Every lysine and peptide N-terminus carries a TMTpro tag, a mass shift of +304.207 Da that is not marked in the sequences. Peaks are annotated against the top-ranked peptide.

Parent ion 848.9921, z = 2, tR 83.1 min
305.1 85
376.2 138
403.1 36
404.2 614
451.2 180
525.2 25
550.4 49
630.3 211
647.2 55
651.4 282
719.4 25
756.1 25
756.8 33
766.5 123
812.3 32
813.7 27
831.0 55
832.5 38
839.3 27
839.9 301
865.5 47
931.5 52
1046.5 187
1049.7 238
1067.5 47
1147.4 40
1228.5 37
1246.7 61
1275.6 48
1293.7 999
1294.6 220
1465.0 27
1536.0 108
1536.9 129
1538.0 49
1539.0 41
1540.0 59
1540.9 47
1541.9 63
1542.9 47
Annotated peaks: [(376.2, "a1+"), (404.2, "b1+"), (451.2, "y1+"), (550.4, "y2+"), (630.3, "b3+"), (647.2, "y8++"), (651.4, "y3+"), (766.5, "y4+"), (832.5, "b4+"), (839.9, "parent-H2O++"), (865.5, "y5+"), (931.5, "b5+"), (1046.5, "b6+"), (1049.7, "y6-H2O+"), (1067.5, "y6+"), (1228.5, "b8-H2O+"), (1246.7, "b8+"), (1275.6, "y8-H2O+"), (1293.7, "y8+"), (1294.6, "y8+ 13C")]
Top candidate: VPEW[Oxidation]VDTVK
ID confidence: 90%
Modified residues: oxidation on W4 | Intensity explained: 80% | Bonds covered: 7 of 8 | Organism: Mus musculus | Neutral mass: 1695.970 Da | Order not fixed by the main ion series: P2-E3

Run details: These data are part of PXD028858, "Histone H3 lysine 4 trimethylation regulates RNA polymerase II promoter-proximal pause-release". organism=Mus musculus. Recorded for this sample: strain: E14 embryonic stem cells, DPY30-mAID; material: cells; extract: immunoprecipitate; mixed conditions: vehicle (DMSO) 0 h and auxin 8 h; anti-RNA polymerase II and IgG control pull-downs. Proteolytic enzyme: trypsin. Instrument: Orbitrap Fusion Lumos, CID. Fragment masses are of low resolution, good to about 0.5 m/z.